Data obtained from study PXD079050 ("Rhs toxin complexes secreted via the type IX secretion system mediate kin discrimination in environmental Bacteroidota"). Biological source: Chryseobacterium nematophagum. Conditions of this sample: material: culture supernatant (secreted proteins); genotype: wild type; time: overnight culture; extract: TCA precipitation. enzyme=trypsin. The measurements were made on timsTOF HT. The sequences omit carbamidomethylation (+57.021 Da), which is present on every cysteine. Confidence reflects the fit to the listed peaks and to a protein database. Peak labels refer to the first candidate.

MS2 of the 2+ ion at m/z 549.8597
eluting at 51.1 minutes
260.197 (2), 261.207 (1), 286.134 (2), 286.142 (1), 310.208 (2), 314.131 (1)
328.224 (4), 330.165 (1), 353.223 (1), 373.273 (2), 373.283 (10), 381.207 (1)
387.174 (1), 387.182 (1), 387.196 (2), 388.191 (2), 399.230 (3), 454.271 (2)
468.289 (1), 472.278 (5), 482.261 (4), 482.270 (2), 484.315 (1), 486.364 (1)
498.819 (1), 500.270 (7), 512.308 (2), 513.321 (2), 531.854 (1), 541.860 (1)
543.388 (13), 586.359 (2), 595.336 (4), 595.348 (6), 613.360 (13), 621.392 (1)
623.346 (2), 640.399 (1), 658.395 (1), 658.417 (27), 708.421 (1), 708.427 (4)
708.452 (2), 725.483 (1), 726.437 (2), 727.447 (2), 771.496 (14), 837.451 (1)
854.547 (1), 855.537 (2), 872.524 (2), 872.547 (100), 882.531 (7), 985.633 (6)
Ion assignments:
* 260.20 = y2
* 373.28 = y3
* 486.36 = y4
* 543.39 = y5
* 658.42 = y6
* 771.50 = y7
* 872.55 = y8
* 985.63 = y9
* 328.22 = b3
* 613.36 = b6
* 726.44 = b7
* 640.40 = y6-H2O
* 854.55 = y8-H2O
* 484.32 = y9-H2O++
* 310.21 = b3-H2O
* 595.35 = b6-H2O
* 708.43 = b7-H2O
* 286.14 = internal LDG
* 330.17 = internal TLD
Matches: {"LITLDGIIIK": "99%"}
Calculated mass: 1097.7060 Da
Share of listed intensity explained: 74%
Bonds covered: 8 of 9
Observed mass: 1097.705 Da